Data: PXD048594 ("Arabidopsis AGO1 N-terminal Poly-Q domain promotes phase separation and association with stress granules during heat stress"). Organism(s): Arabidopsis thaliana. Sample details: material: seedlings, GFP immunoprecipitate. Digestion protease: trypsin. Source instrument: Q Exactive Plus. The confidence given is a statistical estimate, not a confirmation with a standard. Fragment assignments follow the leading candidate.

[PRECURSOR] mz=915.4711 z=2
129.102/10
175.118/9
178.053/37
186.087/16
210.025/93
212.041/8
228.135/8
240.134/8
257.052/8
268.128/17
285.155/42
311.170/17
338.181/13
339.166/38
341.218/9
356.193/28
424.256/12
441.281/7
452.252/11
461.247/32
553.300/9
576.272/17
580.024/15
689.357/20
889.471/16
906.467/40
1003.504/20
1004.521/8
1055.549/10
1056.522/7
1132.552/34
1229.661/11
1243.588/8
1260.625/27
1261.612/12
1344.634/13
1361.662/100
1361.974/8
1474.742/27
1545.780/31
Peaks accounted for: y12 at 1361.662; b3 at 285.155; p-H2O++ at 906.467; b4-NH3 at 339.166; y10 at 1132.552; y4 at 461.247; y14 at 1545.780; b4 at 356.193; y13 at 1474.742; y11 at 1260.625; y9 at 1003.504; y6 at 689.357; b3-NH3 at 268.128; y5 at 576.272; b2 at 186.087; y8 at 889.471; b4-H2O at 338.181; y12-NH3 at 1344.634; b5-NH3 at 452.252; y1 at 175.118; int. GVAI at 341.218; b6-NH3 at 553.300; int. GVA at 228.135; y11-NH3 at 1243.588
Candidate sequences:
1) QGVAITQENSLLDNTAR | 99%
Modified residues: none | Error: -0.1 ppm | Explained intensity: 68% | Neutral mass: 1828.928 Da | Stretches of unproven order: Q1-G2, S10-L11, N14-A16